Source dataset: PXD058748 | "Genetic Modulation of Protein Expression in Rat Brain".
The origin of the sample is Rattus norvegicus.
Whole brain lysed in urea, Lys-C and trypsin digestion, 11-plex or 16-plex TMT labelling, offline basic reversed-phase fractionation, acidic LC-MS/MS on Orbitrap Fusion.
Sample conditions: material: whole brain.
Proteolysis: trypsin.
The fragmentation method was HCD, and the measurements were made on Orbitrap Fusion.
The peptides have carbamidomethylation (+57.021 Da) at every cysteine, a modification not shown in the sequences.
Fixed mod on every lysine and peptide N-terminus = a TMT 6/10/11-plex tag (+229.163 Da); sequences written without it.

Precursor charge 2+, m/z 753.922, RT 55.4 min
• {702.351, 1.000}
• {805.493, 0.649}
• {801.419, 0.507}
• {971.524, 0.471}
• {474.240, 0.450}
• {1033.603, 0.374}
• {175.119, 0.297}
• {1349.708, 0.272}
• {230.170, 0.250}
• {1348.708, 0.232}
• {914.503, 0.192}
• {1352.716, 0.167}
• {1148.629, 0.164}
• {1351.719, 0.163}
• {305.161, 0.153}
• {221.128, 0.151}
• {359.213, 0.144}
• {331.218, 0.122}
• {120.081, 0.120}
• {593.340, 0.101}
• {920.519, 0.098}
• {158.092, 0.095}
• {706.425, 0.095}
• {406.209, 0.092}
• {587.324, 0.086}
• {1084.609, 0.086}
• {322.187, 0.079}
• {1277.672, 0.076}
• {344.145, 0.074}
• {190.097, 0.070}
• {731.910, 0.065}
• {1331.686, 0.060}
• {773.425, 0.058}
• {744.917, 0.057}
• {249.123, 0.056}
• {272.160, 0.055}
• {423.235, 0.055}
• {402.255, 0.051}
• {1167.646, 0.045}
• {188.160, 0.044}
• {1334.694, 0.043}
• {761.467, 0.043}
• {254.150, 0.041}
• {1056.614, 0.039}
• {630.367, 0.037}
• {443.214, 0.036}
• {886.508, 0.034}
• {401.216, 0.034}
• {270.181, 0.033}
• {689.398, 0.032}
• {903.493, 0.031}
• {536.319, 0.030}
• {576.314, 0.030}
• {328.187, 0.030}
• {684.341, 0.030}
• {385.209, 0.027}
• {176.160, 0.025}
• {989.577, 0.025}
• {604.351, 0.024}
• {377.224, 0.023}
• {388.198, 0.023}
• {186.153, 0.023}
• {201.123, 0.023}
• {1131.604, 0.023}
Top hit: EDLDVLGLTFR (prob. 60%); else EDIDVIGLTFR (prob. 35%)
Peak assignments (first sequence):
120.081 → imm F
158.092 → y1-NH3
175.119 → y1
221.128 → internal-TF-CO
230.170 → tag ion
249.123 → internal-TF
254.150 → internal-GLT-H2O
270.181 → internal-VLG
272.160 → internal-GLT
305.161 → y2-NH3
322.187 → y2
328.187 → internal-LDV
331.218 → a1
344.145 → internal-DLD
359.213 → b1
385.209 → internal-DVLG
406.209 → y3-NH3
423.235 → y3
443.214 → internal-DLDV
474.240 → b2
536.319 → y4
576.314 → y5-NH3
587.324 → b3
593.340 → y5
684.341 → b4-H2O
689.398 → y6-NH3
702.351 → b4
706.425 → y6
744.917 → precursor-H2O(2+)
773.425 → a5
801.419 → b5
805.493 → y7
886.508 → a6
903.493 → y8-NH3
914.503 → b6
920.519 → y8
971.524 → b7
1033.603 → y9
1056.614 → a8
1084.609 → b8
1131.604 → y10-NH3
1148.629 → y10
1167.646 → b9-H2O